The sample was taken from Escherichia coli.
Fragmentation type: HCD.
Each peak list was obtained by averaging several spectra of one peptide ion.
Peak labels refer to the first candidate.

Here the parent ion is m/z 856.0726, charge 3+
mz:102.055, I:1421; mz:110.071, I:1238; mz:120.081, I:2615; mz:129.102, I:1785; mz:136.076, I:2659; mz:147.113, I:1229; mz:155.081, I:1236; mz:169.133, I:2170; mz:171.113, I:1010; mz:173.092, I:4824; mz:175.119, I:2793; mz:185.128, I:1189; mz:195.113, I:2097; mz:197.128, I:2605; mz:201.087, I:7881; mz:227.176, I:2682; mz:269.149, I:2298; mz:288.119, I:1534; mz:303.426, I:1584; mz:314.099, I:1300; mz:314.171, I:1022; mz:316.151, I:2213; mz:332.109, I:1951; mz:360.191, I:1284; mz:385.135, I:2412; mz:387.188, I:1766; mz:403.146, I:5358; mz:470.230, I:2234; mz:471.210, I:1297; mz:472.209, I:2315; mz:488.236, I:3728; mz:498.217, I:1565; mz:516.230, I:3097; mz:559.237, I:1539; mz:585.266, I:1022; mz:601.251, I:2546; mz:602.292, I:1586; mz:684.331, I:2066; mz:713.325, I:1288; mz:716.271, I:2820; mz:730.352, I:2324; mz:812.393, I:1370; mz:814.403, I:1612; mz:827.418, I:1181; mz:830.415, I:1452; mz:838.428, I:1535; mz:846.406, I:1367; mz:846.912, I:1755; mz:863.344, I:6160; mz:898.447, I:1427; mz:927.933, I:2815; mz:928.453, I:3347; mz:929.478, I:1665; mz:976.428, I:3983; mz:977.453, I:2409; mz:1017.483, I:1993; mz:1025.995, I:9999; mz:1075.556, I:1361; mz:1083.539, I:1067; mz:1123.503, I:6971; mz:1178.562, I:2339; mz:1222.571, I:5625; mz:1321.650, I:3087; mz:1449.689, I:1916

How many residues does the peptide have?
The peptide is 21 residues long.

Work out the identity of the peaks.
1025.995 -> y16++, 201.087 -> b2, 1123.503 -> y8, 863.344 -> y6, 1222.571 -> y9, 403.146 -> b4, 173.092 -> a2, 976.428 -> y7, 488.236 -> a5, 516.230 -> b5, 1321.650 -> y10, 716.271 -> y5, 927.933 -> y14++, 175.119 -> y1, 136.076 -> imm. Y, 120.081 -> imm. F, 197.128 -> internal PV, 601.251 -> y4, 385.135 -> b4-H2O, 730.352 -> internal PVYNQQ, 472.209 -> y3, 470.230 -> internal NQQV, 316.151 -> internal SDL, 169.133 -> internal PV-CO, 1017.483 -> y16-NH3++, 332.109 -> internal ESD, 1449.689 -> y11, 846.912 -> y13++ iso1, 602.292 -> internal PVYNQ, 498.217 -> b5-H2O, 288.119 -> b3, 102.055 -> imm. E, 846.406 -> y13++, 314.099 -> internal ESD-H2O, 360.191 -> internal PVY, 110.071 -> imm. H

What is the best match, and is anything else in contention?
AESDLPVYNQQVVFIFDEC(+57.02)HR
P(correct): 99%
Next best: none

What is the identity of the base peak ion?
The peak at m/z 1025.995 comes from y16++, that is, the last 16 residues (PVYNQQVVFIFDECHR), charge 2+.

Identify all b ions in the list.
b2, b3, b4 and b5.

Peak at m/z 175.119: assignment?
That peak, m/z 175.119, is y1: the last residue (R), charge 1+.

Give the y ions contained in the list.
y1, y3, y4, y5, y6, y7, y8, y9, y10, y11, y13, y14 and y16.